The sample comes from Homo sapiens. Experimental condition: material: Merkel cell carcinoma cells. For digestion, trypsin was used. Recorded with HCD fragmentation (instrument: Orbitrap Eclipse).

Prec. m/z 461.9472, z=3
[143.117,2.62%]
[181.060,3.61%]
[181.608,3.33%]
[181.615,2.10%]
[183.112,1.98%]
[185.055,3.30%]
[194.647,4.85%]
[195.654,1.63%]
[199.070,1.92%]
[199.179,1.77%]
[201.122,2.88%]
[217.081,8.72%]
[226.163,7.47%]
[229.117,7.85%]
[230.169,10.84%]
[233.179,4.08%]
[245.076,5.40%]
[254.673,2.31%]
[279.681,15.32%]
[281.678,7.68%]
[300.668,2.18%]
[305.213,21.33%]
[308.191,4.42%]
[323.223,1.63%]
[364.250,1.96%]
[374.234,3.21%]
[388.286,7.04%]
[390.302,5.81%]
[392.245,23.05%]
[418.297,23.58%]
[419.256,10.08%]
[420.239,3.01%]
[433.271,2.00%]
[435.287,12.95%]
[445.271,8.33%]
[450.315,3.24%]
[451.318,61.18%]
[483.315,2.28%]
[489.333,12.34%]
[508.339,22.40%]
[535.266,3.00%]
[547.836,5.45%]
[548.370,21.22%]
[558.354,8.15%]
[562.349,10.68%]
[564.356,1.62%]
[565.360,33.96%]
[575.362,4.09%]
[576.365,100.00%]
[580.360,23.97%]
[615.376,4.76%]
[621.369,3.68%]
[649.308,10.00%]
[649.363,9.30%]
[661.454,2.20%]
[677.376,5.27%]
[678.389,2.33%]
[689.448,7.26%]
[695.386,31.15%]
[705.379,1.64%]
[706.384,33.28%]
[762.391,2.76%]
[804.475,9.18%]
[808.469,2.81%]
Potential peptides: none found
Observed mass: 1382.820 Da